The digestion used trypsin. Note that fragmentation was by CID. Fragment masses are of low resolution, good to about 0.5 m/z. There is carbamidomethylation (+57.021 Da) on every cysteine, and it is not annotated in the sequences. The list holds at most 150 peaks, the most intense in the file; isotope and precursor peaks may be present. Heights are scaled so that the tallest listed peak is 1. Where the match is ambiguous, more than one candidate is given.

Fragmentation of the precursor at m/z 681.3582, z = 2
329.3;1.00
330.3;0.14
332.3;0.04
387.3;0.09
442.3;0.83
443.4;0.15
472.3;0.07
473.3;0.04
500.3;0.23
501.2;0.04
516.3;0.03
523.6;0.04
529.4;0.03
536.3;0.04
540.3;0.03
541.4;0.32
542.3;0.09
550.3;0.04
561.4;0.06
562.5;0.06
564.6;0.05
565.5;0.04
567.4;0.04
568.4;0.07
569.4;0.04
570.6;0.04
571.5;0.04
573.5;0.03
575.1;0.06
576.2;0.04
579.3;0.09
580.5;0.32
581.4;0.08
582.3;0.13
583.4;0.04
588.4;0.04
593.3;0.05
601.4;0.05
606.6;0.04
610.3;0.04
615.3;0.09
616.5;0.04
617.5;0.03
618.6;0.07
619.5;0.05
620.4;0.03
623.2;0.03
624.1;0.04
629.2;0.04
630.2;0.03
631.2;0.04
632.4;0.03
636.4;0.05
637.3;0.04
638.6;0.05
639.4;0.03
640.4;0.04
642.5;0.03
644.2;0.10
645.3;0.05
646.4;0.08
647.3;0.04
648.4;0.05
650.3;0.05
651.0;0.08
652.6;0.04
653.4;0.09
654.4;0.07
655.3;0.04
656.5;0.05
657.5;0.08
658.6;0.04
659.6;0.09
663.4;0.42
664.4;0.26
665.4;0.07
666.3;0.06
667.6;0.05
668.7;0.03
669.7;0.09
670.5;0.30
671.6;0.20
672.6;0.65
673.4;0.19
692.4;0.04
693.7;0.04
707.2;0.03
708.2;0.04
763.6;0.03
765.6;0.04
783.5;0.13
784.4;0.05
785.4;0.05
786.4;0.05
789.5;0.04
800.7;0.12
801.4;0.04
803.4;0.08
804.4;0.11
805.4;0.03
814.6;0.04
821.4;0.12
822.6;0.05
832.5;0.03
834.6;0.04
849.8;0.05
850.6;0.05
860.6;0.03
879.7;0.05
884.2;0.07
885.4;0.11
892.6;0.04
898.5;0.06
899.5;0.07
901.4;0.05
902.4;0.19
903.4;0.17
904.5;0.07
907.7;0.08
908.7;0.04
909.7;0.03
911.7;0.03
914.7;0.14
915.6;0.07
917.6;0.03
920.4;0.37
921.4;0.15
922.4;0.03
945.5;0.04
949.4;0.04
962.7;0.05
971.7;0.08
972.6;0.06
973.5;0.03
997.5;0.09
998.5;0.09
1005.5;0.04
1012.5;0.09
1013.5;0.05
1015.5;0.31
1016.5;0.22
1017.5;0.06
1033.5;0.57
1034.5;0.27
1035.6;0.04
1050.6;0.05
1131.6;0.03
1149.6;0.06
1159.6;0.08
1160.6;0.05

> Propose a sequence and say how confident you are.
  TTFNDLEVLPGR (0.99)

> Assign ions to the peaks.
329.3 -> y(3); 332.3 -> b(3)-H2O; 442.3 -> y(4); 443.4 -> y(4) iso1; 541.4 -> y(5); 542.3 -> y(5) iso1; 561.4 -> b(5)-H2O; 579.3 -> b(5); 580.5 -> y(10) 2+; 653.4 -> y(6)-NH3; 670.5 -> y(6); 672.6 -> precursor-H2O 2+; 692.4 -> b(6); 783.5 -> y(7); 784.4 -> y(7) iso1; 803.4 -> b(7)-H2O; 804.4 -> b(7)-NH3; 805.4 -> b(7)-NH3 iso1; 821.4 -> b(7); 822.6 -> b(7) iso1; 902.4 -> b(8)-H2O; 920.4 -> b(8); 921.4 -> b(8) iso1; 1012.5 -> y(9); 1013.5 -> y(9) iso1; 1015.5 -> b(9)-H2O; 1016.5 -> b(9)-H2O iso1; 1033.5 -> b(9); 1034.5 -> b(9) iso1; 1159.6 -> y(10); 1160.6 -> y(10) iso1

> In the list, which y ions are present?
y3, y4, y5, y6, y7, y9 and y10.